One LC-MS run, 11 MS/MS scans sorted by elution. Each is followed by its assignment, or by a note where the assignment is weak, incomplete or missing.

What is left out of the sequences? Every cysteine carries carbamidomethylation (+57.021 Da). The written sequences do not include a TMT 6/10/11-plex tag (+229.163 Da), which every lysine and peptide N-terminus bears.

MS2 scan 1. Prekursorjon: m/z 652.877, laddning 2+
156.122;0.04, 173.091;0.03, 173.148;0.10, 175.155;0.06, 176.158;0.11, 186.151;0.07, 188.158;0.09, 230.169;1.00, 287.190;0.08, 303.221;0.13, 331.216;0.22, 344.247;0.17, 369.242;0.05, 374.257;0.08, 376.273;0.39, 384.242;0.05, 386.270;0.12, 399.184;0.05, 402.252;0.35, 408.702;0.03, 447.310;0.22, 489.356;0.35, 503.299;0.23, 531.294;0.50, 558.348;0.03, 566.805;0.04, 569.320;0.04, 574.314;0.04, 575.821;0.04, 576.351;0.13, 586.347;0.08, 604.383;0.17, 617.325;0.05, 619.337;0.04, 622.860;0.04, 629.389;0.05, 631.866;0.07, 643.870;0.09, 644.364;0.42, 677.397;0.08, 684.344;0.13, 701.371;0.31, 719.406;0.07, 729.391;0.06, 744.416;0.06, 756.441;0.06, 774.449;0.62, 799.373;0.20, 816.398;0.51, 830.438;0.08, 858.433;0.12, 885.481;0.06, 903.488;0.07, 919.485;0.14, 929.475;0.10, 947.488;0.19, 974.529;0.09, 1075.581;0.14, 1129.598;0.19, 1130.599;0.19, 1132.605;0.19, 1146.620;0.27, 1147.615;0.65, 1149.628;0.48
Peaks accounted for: 376.273: y1 +K, 447.310: y2 +A, 576.351: y3 +E, 677.397: y4 +T, 774.449: y5 +P, 903.488: y6 +E, 974.529: y7 +A, 331.216: b1 +T, 402.252: b2 +A, 531.294: b3 +E, 729.391: b5 +PT, 858.433: b6 +E, 929.475: b7 +A, 756.441: y5-H2O, 885.481: y6-H2O, 384.242: b2-H2O, 303.221: a1, 374.257: a2, 503.299: a3, 830.438: a6, 643.870: parent-H2O²⁺, 644.364: parent-NH3²⁺, 399.184: AEPT internal, 230.169: tag ion
Likeliest peptide: TAEPTEAK, 90%
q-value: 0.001

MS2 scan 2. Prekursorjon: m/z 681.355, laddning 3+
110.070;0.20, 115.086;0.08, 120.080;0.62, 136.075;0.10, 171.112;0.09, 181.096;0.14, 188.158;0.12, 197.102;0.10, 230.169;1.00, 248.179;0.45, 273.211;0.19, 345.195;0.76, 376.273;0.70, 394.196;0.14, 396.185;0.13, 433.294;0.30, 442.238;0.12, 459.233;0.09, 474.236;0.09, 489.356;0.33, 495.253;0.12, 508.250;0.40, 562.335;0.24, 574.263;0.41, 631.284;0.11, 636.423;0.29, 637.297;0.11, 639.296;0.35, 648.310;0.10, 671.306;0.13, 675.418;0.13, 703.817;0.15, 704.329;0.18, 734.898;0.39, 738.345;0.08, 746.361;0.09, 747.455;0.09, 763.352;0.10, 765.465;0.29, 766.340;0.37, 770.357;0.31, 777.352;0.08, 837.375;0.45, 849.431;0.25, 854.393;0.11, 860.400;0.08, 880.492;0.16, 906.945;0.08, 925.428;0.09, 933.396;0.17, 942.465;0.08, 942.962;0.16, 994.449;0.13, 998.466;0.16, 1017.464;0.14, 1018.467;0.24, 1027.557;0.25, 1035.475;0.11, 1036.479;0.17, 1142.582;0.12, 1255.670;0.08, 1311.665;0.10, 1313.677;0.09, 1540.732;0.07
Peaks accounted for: 376.273: y1 +K, 489.356: y2 +L, 636.423: y3 +F, 765.465: y4 +E, 880.492: y5 +D, 1027.557: y6 +F, 1142.582: y7 +D, 1255.670: y8 +I, 734.898: y10²⁺ +GR, 849.431: y12²⁺ +ND, 345.195: b1 +N[Deamidated], 459.233: b2 +N, 574.263: b3 +D, 631.284: b4 +G, 394.196: b5²⁺ +R, 508.250: b7²⁺ +ID, 639.296: b9²⁺ +FD, 703.817: b10²⁺ +E, 777.352: b11²⁺ +F, 747.455: y4-H2O, 770.357: b5-NH3, 998.466: b7-NH3, 442.238: DGRI internal, 120.080: imm. F, 230.169: tag ion
Likeliest peptide: N[Deamidated]NDGRIDFDEFLK, 99%
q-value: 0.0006

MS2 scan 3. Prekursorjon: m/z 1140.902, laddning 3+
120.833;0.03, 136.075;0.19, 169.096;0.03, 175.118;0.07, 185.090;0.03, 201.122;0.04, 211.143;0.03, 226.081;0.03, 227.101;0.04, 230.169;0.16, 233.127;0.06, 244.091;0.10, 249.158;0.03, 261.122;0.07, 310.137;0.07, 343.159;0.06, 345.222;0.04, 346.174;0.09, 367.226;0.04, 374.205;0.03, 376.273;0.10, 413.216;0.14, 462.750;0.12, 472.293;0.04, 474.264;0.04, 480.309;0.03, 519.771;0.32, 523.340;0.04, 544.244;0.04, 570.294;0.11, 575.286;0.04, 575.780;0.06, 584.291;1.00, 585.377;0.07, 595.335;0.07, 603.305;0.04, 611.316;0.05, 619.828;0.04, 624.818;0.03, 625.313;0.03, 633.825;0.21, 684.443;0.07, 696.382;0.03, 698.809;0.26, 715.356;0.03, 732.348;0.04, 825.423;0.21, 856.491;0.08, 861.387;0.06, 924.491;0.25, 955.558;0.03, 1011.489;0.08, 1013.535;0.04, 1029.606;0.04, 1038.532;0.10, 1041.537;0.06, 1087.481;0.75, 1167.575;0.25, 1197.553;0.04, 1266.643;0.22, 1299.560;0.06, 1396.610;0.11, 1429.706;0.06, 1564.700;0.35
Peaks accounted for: 175.118: y1 +R, 345.222: y3 +VA, 474.264: y4 +E, 603.305: y5 +E, 732.348: y6 +E, 861.387: y7 +E, 1087.481: y9 +PE, 544.244: y9²⁺, 1299.560: y11 +PD, 1396.610: y12 +P, 698.809: y12²⁺, 1564.700: y14 +PA, 367.226: b1 +H, 480.309: b2 +L, 595.335: b3 +D, 696.382: b4 +T, 825.423: b5 +E, 413.216: b5²⁺, 924.491: b6 +V, 462.750: b6²⁺, 1038.532: b7 +N, 519.771: b7²⁺, 1167.575: b8 +E, 584.291: b8²⁺, 1266.643: b9 +V, 633.825: b9²⁺, 1429.706: b10 +Y, 715.356: b10²⁺, 575.286: b8-H2O²⁺, 575.780: b8-NH3²⁺, 624.818: b9-H2O²⁺, 625.313: b9-NH3²⁺, 169.096: PA internal, 201.122: IS internal, 211.143: LP internal, 226.081: NE-H2O internal, 227.101: PE internal, 244.091: NE internal, 310.137: PPD internal, 343.159: EVN internal, 136.075: imm. Y, 230.169: tag ion
Likeliest peptide: HLDTEVNEVYISLLPAPPDPEEEEEVAR selected as M+1, 99%
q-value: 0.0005

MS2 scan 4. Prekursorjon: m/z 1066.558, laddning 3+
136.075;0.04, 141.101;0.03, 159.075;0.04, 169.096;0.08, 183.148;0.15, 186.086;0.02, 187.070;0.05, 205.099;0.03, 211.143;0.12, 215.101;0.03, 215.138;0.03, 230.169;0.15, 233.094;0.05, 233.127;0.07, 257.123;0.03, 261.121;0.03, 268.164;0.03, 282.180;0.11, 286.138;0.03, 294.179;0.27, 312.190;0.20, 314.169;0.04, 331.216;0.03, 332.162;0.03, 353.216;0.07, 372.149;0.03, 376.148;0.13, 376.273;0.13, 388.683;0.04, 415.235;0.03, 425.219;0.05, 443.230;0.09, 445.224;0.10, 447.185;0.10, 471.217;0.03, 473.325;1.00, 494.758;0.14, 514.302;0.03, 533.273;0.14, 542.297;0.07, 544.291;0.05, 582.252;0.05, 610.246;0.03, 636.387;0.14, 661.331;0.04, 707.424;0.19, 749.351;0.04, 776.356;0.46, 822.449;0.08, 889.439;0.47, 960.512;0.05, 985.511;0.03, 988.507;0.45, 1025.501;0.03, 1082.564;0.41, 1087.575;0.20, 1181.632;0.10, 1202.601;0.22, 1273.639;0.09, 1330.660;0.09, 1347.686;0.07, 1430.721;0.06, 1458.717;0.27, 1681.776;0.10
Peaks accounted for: 376.273: y1 +K, 473.325: y2 +P, 636.387: y3 +Y, 707.424: y4 +A, 822.449: y5 +D, 985.511: y6 +Y, 1082.564: y7 +P, 1181.632: y8 +V, 331.216: b1 +T, 533.273: b3 +SD, 661.331: b4 +Q, 776.356: b5 +D, 889.439: b6 +L, 988.507: b7 +V, 1087.575: b8 +V, 1202.601: b9 +D, 1273.639: b10 +A, 1330.660: b11 +G, 1458.717: b12 +Q, 960.512: a7, 1430.721: a12, 159.075: DA-CO internal, 183.148: PL-CO internal, 186.086: GQ internal, 187.070: DA internal, 211.143: PL internal, 215.101: VD internal, 215.138: LT internal, 233.127: PY-CO internal, 257.123: AGQ internal, 261.121: PY internal, 286.138: VDA internal, 294.179: PLT-H2O internal, 312.190: PLT internal, 314.169: VVD internal, 372.149: DAGQ internal, 376.148: PYD internal, 443.230: M[Oxidation]VVP internal, 447.185: PYDA internal, 610.246: PYDAY internal, 136.075: imm. Y, 230.169: tag ion
Likeliest peptide: TSDQDLVVDAGQPLTM[Oxidation]VVPYDAYPK selected as M+1, 75%; or TSDQDLVVDAGQP[Oxidation]LTMVVPYDAYPK selected as M+1, 15%

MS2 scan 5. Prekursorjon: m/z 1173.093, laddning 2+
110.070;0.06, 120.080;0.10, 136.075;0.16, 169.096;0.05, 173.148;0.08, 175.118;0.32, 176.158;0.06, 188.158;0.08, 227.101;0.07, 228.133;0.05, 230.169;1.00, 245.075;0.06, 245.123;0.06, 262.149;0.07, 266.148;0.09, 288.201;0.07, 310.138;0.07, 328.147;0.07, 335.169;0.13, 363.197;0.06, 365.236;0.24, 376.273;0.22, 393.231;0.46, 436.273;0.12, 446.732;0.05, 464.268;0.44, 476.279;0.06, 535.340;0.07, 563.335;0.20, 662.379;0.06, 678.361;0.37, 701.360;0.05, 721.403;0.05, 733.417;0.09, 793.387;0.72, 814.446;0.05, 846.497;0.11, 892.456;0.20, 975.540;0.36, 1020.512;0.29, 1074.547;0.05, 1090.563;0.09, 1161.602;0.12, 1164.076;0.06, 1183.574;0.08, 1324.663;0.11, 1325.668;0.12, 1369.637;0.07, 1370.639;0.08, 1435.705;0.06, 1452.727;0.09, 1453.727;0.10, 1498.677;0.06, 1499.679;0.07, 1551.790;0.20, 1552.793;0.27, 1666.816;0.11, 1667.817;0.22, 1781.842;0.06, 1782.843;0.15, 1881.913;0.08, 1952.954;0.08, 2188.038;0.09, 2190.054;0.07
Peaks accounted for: 175.118: y1 +R, 262.149: y2 +S, 363.197: y3 +T, 476.279: y4 +L, 662.379: y6 +SV, 733.417: y7 +A, 846.497: y8 +I, 975.540: y9 +E, 1090.563: y10 +D, 1161.602: y11 +A, 1324.663: y12 +Y, 1452.727: y13 +Q, 1551.790: y14 +V, 1666.816: y15 +D, 1781.842: y16 +D, 393.231: b1 +Y, 464.268: b2 +A, 563.335: b3 +V, 678.361: b4 +D, 793.387: b5 +D, 892.456: b6 +V, 1020.512: b7 +Q, 1183.574: b8 +Y, 1369.637: b10 +AD, 1498.677: b11 +E, 245.123: y2-NH3, 1435.705: y13-NH3, 365.236: a1, 436.273: a2, 535.340: a3, 1164.076: parent-NH3²⁺, 228.133: VQ internal, 245.075: DE internal, 136.075: imm. Y, 230.169: tag ion, 1325.668: y12 iso1, 1370.639: b10 iso1, 1453.727: y13 iso1, 1499.679: b11 iso1, 1552.793: y14 iso1, 1667.817: y15 iso1, 1782.843: y16 iso1
Likeliest peptide: YAVDDVQYADEIASVLTSR selected as M+1, 99%
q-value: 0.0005

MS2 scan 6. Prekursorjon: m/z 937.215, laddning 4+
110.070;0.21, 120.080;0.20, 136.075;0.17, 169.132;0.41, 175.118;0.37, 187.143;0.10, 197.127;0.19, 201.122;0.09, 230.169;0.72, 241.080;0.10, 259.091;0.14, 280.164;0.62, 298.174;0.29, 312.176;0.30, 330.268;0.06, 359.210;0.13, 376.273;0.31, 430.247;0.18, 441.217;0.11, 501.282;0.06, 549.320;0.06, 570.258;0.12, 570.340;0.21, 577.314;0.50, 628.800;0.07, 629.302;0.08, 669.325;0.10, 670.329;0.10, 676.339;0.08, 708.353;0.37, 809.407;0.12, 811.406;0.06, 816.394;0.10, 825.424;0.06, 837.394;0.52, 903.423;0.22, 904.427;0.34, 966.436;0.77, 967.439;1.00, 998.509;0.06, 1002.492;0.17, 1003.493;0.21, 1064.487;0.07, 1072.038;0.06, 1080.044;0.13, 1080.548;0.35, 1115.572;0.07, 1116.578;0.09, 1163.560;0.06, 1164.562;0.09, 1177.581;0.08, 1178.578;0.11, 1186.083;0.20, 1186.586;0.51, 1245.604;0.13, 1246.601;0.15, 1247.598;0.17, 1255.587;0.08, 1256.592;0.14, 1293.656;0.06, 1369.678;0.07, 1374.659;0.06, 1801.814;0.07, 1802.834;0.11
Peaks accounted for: 175.118: y1 +R, 312.176: y2 +H, 441.217: y3 +E, 570.258: y4 +E, 669.325: y5 +V, 816.394: y6 +F, 903.423: y7 +S, 1002.492: y8 +V, 1115.572: y9 +I, 359.210: b1 +E, 430.247: b2 +A, 577.314: b3 +F, 708.353: b4 +M, 837.394: b5 +E, 966.436: b6 +E, 1178.578: b17-NH3²⁺, 549.320: a3, 280.164: PVT-H2O internal, 298.174: PVT internal, 570.340: PDK internal, 110.070: imm. H, 120.080: imm. F, 230.169: tag ion, 1003.493: y8 iso1
Likeliest peptide: EAFMEEPVTIPDKPNSEEEIVSFVEEHR, 99%
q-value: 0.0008

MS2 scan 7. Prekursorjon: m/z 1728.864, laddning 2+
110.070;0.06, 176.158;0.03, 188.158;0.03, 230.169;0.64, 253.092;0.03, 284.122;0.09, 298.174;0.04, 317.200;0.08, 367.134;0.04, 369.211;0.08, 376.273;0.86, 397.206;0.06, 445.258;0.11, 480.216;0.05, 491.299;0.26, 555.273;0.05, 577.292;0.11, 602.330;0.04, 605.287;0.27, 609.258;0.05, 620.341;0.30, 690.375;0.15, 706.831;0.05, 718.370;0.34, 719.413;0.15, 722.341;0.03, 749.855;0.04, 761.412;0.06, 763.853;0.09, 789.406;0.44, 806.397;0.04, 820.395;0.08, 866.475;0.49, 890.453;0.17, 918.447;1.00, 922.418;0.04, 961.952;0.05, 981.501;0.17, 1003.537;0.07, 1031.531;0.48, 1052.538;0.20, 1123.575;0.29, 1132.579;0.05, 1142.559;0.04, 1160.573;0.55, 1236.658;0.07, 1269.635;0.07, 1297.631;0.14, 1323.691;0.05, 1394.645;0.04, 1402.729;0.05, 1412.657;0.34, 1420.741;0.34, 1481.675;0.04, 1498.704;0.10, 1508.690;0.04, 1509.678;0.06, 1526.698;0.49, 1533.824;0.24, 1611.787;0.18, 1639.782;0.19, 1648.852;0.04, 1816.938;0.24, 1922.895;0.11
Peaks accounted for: 376.273: y1 +K, 491.299: y2 +D, 620.341: y3 +E, 719.413: y4 +V, 866.475: y5 +F, 981.501: y6 +D, 1052.538: y7 +A, 1123.575: y8 +A, 1236.658: y9 +I, 1323.691: y10 +S, 1420.741: y11 +P, 1533.824: y12 +L, 1648.852: y13 +D, 1816.938: y15 +PA, 1269.635: y21²⁺, 317.200: b1 +S, 445.258: b2 +Q, 605.287: b3 +C, 718.370: b4 +L, 789.406: b5 +A, 918.447: b6 +E, 1031.531: b7 +I, 1160.573: b8 +E, 1297.631: b9 +H, 1412.657: b10 +D, 1526.698: b11 +N, 1639.782: b12 +I, 1922.895: b15 +PAD, 961.952: b15²⁺, 602.330: y3-H2O, 1402.729: y11-H2O, 1142.559: b8-H2O, 1394.645: b10-H2O, 1508.690: b11-H2O, 1509.678: b11-NH3, 577.292: a3, 690.375: a4, 761.412: a5, 890.453: a6, 1003.537: a7, 1132.579: a8, 1498.704: a11, 1611.787: a12, 253.092: HD internal, 284.122: PAD internal, 298.174: LPS internal, 367.134: HDN internal, 369.211: PSIA internal, 397.206: IPAD internal, 480.216: HDNI internal, 555.273: PSIAAD internal, 110.070: imm. H, 230.169: tag ion
Likeliest peptide: SQCLAEIEHDNIPADLPSIAADFVEDK selected as M+1, 99%
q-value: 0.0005

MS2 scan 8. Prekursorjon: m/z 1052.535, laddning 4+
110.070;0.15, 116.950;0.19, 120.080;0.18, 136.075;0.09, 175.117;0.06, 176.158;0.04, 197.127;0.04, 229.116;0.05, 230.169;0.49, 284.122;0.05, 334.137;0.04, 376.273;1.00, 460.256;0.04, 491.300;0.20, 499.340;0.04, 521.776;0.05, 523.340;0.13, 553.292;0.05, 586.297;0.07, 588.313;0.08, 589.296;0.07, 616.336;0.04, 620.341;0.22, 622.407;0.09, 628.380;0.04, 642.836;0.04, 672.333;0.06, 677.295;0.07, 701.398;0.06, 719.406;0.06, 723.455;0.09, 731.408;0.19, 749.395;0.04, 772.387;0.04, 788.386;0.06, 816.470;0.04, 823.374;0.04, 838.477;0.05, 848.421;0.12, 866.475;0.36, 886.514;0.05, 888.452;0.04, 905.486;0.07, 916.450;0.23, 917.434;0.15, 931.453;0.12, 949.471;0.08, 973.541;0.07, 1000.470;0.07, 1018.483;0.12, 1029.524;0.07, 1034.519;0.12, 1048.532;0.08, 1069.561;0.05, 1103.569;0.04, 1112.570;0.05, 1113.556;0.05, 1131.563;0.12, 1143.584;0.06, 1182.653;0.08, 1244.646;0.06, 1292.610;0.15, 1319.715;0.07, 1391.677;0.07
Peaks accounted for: 376.273: y1 +K, 731.408: y4 +PEE, 973.541: y6 +LE, 672.333: b4, 916.450: b6 +PF, 1112.570: b8 +PV, 616.336: y8-H2O²⁺, 888.452: a6, 553.292: PVQLD internal, 120.080: imm. F, 136.075: imm. Y, 230.169: tag ion
Likeliest peptide: SPEEPFPVQLDLTTNPQGDTLDVSFLYLEPEEK selected as M+1, 60%

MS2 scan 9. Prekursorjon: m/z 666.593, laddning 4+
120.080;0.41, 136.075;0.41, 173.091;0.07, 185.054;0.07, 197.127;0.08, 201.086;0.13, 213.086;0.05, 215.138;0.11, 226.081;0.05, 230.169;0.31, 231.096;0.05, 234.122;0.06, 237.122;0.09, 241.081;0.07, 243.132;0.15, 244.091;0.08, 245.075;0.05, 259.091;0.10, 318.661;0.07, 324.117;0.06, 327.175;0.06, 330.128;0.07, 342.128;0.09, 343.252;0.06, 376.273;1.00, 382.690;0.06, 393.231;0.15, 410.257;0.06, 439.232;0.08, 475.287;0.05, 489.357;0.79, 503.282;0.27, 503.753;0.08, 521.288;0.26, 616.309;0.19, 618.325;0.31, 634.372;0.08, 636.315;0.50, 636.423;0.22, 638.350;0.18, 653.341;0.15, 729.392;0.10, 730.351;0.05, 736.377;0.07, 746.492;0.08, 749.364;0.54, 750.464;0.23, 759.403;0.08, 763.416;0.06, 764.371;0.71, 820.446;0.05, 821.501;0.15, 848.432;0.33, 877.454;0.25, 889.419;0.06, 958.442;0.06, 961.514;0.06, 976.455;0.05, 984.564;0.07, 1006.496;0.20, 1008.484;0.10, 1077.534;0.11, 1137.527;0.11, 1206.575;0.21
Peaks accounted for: 376.273: y1 +K, 489.357: y2 +I, 636.423: y3 +F, 750.464: y4 +N, 821.501: y5 +A, 984.564: y6 +Y, 393.231: b1 +Y, 521.288: b2 +Q, 636.315: b3 +D, 764.371: b4 +Q, 877.454: b5 +L, 1006.496: b6 +E, 1077.534: b7 +A, 1206.575: b8 +E, 503.282: b2-H2O, 736.377: a4, 173.091: EA-CO internal, 201.086: EA internal, 213.086: ET-H2O internal, 215.138: LE-CO internal, 231.096: ET internal, 241.081: EE-H2O internal, 243.132: LE internal, 244.091: QD internal, 259.091: EE internal, 330.128: EAE internal, 120.080: imm. F, 136.075: imm. Y, 230.169: tag ion
Likeliest peptide: YQDQLEAEIEETYANFIK selected as M+1, 99%
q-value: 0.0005

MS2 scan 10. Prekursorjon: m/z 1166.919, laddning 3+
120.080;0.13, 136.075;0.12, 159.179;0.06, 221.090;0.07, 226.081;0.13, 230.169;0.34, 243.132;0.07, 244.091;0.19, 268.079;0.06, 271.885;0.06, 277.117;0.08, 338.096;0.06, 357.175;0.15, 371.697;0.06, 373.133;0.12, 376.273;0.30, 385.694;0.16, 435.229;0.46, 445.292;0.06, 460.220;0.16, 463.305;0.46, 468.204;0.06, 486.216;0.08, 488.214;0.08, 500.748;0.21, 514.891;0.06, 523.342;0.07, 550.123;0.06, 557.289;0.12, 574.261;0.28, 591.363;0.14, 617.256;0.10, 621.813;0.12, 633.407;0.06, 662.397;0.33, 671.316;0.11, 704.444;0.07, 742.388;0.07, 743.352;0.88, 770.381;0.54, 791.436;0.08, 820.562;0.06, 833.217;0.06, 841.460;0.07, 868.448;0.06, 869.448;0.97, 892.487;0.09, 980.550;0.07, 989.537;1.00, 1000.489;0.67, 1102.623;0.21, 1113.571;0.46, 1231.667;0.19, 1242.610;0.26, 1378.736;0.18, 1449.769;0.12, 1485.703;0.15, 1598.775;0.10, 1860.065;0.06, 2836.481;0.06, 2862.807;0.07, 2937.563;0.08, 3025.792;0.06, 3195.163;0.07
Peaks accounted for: 376.273: y1 +K, 463.305: y2 +S, 591.363: y3 +Q, 662.397: y4 +A, 791.436: y5 +E, 892.487: y6 +T, 989.537: y7 +P, 1102.623: y8 +L, 1231.667: y9 +E, 1378.736: y10 +F, 1449.769: y11 +A, 460.220: b2 +DD, 574.261: b3 +N, 671.316: b4 +P, 770.381: b5 +V, 869.448: b6 +V, 1000.489: b7 +M, 1113.571: b8 +L, 1242.610: b9 +E, 1485.703: b11 +NE, 1598.775: b12 +L, 445.292: y2-H2O, 742.388: a5, 841.460: a6, 221.090: YG internal, 226.081: EN-H2O internal, 243.132: LE internal, 244.091: EN internal, 277.117: FE internal, 357.175: LEN internal, 373.133: ENE internal, 486.216: LENE internal, 488.214: MLEN internal, 120.080: imm. F, 136.075: imm. Y, 230.169: tag ion
Likeliest peptide: DDNPVVMLENELMYGVAFELPTEAQSK selected as M+1, 99%
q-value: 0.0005

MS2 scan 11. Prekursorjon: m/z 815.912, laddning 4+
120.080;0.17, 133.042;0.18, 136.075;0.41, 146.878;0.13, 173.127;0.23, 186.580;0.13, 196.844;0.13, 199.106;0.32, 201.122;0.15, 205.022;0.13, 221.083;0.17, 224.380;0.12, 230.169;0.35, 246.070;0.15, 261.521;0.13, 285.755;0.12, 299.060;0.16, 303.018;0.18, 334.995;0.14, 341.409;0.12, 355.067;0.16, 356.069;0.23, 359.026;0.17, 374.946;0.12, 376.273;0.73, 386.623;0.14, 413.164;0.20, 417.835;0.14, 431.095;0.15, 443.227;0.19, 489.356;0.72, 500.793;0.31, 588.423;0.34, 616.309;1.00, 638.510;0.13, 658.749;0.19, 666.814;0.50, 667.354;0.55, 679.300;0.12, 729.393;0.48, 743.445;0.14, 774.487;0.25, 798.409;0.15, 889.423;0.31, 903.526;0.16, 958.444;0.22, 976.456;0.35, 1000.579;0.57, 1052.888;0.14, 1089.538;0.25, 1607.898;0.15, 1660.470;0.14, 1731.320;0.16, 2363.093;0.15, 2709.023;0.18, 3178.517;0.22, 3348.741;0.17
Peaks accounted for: 376.273: y1 +K, 489.356: y2 +L, 588.423: y3 +V, 774.487: y5 +GE, 903.526: y6 +E, 1000.579: y7 +P, 500.793: y7²⁺, 616.309: b4, 729.393: b5 +I, 889.423: b6 +C, 976.456: b7 +S, 1089.538: b8 +L, 958.444: b7-H2O, 173.127: SL-CO internal, 201.122: SL internal, 413.164: PEGE internal, 120.080: imm. F, 133.042: imm. C(cam), 136.075: imm. Y, 230.169: tag ion
Likeliest peptide: VDGDICSLNEFSITGSTYAPEGEVLK selected as M+1, 90%
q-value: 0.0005

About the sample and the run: They suggest casein labelled with tandem mass tags (TMT) and measured in four runs, possibly as a method or standard test. Enzyme: trypsin. Fragmented by HCD.